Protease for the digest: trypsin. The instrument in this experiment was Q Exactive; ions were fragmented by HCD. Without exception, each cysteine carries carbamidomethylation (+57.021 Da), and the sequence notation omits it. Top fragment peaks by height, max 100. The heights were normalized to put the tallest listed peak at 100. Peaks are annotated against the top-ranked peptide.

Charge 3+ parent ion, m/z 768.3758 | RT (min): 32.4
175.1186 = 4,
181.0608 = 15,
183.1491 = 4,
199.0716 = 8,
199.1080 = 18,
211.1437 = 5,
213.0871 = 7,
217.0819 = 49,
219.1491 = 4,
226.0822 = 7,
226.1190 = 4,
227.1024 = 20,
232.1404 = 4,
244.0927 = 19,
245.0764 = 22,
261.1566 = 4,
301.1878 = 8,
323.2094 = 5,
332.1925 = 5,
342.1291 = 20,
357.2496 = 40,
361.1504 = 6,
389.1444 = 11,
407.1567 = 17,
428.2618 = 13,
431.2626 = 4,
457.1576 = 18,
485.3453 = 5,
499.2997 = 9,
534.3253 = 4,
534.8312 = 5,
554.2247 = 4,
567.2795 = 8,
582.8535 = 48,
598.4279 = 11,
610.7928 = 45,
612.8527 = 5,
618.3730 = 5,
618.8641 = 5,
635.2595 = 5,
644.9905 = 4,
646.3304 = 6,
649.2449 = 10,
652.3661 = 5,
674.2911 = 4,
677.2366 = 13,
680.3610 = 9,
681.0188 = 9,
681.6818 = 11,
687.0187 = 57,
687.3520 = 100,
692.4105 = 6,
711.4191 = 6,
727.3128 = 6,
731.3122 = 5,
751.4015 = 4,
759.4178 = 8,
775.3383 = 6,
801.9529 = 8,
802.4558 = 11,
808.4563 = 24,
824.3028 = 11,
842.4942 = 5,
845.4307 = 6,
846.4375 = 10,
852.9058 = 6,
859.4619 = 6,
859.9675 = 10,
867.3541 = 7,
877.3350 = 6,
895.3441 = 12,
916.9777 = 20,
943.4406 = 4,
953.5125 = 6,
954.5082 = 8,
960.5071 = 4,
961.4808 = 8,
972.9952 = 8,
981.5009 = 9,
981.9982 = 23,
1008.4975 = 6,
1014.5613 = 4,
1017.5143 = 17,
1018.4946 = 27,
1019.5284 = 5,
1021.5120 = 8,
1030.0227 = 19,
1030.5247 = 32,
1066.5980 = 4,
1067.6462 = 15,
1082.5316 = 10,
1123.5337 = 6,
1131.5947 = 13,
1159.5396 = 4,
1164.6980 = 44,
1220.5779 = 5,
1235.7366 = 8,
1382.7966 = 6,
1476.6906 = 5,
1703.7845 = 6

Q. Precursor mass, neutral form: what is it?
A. By the relation M = (m/z − 1.00728) × 3, M is 2302.106 Da.

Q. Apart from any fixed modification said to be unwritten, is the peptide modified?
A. Modifications to report: none.

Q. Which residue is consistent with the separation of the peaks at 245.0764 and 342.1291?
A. Gap: 97.0527 | Match: proline (P) | Residue mass: 97.0528

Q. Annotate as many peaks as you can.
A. [(357.2496, "y3+ +PLK"), (485.3453, "y4+ +K"), (598.4279, "y5+ +I"), (842.4942, "y7+ +ED"), (1067.6462, "y9+ +PK"), (534.3253, "y9++"), (1164.6980, "y10+ +P"), (582.8535, "y10++"), (1235.7366, "y11+ +A"), (618.3730, "y11++"), (1382.7966, "y12+ +F"), (801.9529, "y14++ +GY"), (859.4619, "y15++ +D"), (916.9777, "y16++ +D"), (981.5009, "y17++ +E"), (1030.0227, "y18++ +P"), (687.0187, "y18+++"), (245.0764, "b2+ +DE"), (342.1291, "b3+ +P"), (731.3122, "b13++"), (1021.5120, "y18-NH3++"), (217.0819, "a2+"), (323.2094, "int(PPK)"), (457.1576, "int(PEDD)"), (567.2795, "int(PPKED)"), (677.2366, "int(PEDDGY)"), (680.3610, "int(PPKEDI)"), (534.8312, "y9++ 13C"), (687.3520, "y18+++ 13C"), (802.4558, "y14++ 13C"), (859.9675, "y15++ 13C"), (1030.5247, "y18++ 13C")]

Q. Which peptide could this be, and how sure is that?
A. DEPEDDGYFAPPKEDIKPLK, 99%